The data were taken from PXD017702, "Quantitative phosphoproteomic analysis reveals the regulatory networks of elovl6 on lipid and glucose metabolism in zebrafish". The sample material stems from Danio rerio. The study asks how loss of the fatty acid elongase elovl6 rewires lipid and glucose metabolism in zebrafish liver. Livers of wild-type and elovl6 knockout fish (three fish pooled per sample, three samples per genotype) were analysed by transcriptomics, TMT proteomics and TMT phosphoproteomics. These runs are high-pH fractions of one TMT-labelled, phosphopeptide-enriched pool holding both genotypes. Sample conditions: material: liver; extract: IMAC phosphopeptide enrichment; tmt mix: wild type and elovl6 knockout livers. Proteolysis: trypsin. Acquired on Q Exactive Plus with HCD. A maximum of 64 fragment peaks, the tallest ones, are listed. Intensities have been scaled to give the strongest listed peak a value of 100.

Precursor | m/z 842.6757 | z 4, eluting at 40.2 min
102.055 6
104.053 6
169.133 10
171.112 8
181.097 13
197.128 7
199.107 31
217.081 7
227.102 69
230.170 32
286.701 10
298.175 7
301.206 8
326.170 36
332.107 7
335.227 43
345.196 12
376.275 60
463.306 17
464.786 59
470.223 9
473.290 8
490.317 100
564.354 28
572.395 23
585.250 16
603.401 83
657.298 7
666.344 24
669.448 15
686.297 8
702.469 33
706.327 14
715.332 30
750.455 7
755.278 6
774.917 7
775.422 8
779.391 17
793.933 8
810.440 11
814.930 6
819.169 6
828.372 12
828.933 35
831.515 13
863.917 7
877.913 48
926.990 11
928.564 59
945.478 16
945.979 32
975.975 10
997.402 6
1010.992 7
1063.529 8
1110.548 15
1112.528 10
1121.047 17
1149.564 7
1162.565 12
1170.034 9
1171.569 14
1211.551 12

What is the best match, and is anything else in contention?
[TMT6plex]-DGAS[Phospho]DSETK[TMT6plex]PEVPVSADDTPEVLNK[TMT6plex] (90%); or [TMT6plex]-DGASDS[Phospho]ETK[TMT6plex]PEVPVSADDTPEVLNK[TMT6plex] (5%)
Too few site-determining ions to place the modification firmly.

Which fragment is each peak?
immonium E at 102.055 | int(VP-CO) at 169.133 | int(TP-CO) at 171.112 | int(TP-H2O) at 181.097 | int(VP) at 197.128 | int(TP) at 199.107 | int(SE) at 217.081 | int(PE) at 227.102 | intact tag at 230.170 | int(PEV) at 326.170 | int(DSE) at 332.107 | b1 at 345.196 | y1 at 376.275 | y6^2 at 464.786 | int(PVSAD) at 470.223 | y2-NH3 at 473.290 | y2 at 490.317 | int(PVSADD) at 585.250 | y3 at 603.401 | b5-H3PO4 at 657.298 | b9-H3PO4^2 at 666.344 | y4 at 702.469 | b9-H2O^2 at 706.327 | b9^2 at 715.332 | b5 at 755.278 | b11-H3PO4^2 at 779.391 | b11^2 at 828.372 | b12-H3PO4^2 at 828.933 | y5 at 831.515 | b12^2 at 877.913 | b14-H3PO4^2 at 926.990 | y6 at 928.564 | b14^2 at 975.975 | b17-H3PO4^2 at 1063.529 | b17^2 at 1112.528 | b18-H3PO4^2 at 1121.047 | b18^2 at 1170.034 | b19-H3PO4^2 at 1171.569 | b19-H2O^2 at 1211.551

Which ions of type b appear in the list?
b1, b5, b9, b11, b12, b14, b17 and b18.